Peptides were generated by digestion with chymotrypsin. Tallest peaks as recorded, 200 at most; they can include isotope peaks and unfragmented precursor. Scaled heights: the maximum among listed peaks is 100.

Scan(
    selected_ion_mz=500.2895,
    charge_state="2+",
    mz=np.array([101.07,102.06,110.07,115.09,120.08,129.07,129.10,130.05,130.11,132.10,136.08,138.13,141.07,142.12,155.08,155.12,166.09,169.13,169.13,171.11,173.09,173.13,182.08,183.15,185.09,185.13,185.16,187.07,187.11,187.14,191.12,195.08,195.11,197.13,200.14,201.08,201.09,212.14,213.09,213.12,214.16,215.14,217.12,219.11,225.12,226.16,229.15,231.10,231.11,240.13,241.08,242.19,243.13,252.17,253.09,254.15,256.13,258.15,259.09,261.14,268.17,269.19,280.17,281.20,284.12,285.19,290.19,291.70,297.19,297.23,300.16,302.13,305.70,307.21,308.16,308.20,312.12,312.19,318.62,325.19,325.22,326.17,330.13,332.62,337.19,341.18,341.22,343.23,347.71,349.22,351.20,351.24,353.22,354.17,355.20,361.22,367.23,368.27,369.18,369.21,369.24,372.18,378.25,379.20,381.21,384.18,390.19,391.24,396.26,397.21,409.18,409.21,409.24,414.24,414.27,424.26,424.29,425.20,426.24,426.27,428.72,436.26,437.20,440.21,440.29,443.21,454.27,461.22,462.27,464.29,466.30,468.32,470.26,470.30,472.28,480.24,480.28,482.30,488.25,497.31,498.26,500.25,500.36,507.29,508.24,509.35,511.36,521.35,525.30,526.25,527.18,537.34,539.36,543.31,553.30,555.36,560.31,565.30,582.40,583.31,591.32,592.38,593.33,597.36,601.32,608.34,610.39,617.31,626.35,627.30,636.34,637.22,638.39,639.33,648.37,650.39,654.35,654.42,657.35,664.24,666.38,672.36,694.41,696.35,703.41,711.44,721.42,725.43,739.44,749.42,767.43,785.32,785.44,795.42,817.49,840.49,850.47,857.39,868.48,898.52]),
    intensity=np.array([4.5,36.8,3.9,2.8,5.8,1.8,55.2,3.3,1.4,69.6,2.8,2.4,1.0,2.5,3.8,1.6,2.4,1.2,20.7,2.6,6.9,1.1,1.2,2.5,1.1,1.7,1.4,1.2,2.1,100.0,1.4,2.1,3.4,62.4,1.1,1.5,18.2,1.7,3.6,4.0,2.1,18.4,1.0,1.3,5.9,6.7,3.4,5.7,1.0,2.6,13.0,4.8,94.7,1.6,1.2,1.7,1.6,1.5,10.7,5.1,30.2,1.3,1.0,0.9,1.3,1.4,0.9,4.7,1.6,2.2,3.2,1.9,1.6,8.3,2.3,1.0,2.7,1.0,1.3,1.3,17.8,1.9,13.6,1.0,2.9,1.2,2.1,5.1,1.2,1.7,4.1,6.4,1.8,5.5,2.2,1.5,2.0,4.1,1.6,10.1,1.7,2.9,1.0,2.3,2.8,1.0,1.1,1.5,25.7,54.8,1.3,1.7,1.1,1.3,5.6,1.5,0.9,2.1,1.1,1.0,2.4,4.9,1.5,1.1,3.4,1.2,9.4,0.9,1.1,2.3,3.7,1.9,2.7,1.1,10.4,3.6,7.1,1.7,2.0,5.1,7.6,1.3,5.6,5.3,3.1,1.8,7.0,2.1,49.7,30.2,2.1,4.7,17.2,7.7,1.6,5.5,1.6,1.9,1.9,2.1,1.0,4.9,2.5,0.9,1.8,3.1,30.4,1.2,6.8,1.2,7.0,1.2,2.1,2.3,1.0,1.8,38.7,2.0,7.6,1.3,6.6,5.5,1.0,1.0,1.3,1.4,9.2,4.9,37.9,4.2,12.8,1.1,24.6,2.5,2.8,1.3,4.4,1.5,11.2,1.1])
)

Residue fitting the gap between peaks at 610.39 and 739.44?
Observed 129.05, residue mass 129.04, matched to glutamate (E).

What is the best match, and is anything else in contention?
TLKPVAEEL
ID confidence: very high

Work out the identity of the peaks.
imm(E) at 102.06, y1 at 132.10, internal VA at 171.11, internal AE-CO at 173.09, a2 at 187.14, b2-H2O at 197.13, internal AE at 201.09, b2 at 215.14, internal KP at 226.16, internal EE-CO at 231.10, internal EE-H2O at 241.08, internal LK at 242.19, y2-H2O at 243.13, internal EE at 259.09, y2 at 261.14, internal PVA at 268.17, internal VAE at 300.16, b6^2 at 305.70, internal AEE-H2O at 312.12, b3-H2O at 325.22, internal AEE at 330.13, b3 at 343.23, b7-H2O^2 at 361.22, y3-H2O at 372.18, y3 at 390.19, internal KPVA at 396.26, internal PVAE at 397.21, b4 at 440.29, y4-H2O at 443.21, y4 at 461.22, a5 at 511.36, b5-H2O at 521.35, internal PVAEE at 526.25, b5 at 539.36, a6 at 582.40, b6-H2O at 592.38, b6 at 610.39, y6-H2O at 639.33, y6 at 657.35, a7 at 711.44, b7-H2O at 721.42, b7 at 739.44, y7-H2O at 767.43, y7 at 785.44, a8 at 840.49, b8-H2O at 850.47, b8 at 868.48, y8 at 898.52

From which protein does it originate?
Probable phosphoglycerate kinase (pgk-1, P91427), residues 76 to 84.

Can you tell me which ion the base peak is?
The identity of the m/z 187.14 peak is a2: the first 2 residues (TL), charge 1+, minus CO.

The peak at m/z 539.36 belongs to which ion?
You are looking at b5 at m/z 539.36, which corresponds to the first 5 residues (TLKPV), charge 1+.

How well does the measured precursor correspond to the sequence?
Compared with the calculated m/z (500.2897), the error amounts to -0.4 ppm.